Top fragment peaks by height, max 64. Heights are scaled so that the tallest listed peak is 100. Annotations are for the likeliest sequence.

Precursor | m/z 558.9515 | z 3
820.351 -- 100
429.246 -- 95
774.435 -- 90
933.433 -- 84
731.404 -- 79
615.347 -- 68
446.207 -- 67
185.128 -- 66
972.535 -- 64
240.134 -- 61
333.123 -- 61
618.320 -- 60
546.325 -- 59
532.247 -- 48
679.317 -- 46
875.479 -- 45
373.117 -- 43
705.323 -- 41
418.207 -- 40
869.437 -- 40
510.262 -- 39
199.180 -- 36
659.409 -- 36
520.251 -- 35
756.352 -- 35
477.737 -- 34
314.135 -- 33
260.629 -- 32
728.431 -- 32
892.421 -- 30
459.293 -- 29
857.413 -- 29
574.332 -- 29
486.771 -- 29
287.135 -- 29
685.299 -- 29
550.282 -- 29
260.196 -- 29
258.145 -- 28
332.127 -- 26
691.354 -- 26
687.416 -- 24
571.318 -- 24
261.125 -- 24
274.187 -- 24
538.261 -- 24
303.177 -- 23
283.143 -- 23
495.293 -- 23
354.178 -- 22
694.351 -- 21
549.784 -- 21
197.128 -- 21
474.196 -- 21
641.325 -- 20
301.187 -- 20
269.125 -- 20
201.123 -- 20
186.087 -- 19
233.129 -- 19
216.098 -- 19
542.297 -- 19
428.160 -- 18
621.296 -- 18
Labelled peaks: 260.196 (y2), 459.293 (y5), 546.325 (y6), 659.409 (y7), 774.435 (y8), 875.479 (y9), 972.535 (y10), 486.771 (y10²⁺), 258.145 (b2), 240.134 (b2-H2O), 354.178 (b3-H2O), 538.261 (b5-H2O), 685.299 (b6-H2O), 756.352 (b15-NH3²⁺), 216.098 (int SGA), 287.135 (int SGAA), 314.135 (int PTD), 332.127 (int PSM(ox))
Best match: EKNPSM(ox)PTDLSGAALK 99%
Precursor error: +1.9 ppm; Bonds covered: 8 of 15; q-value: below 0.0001; Protein: Pentapeptide repeat family protein (CT0918, Q8KDX6); Position in protein: 3-18; Precursor neutral mass: 1673.833 Da

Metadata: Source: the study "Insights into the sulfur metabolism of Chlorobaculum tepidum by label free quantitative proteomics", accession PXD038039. Source species: Chlorobaculum tepidum TLS. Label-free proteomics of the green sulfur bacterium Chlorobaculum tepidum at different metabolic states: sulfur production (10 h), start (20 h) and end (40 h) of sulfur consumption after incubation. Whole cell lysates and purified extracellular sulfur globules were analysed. Experimental condition: material: whole cell lysate; time: 40 hours post incubation. Digestion: trypsin. Tandem mass spectra were obtained by HCD.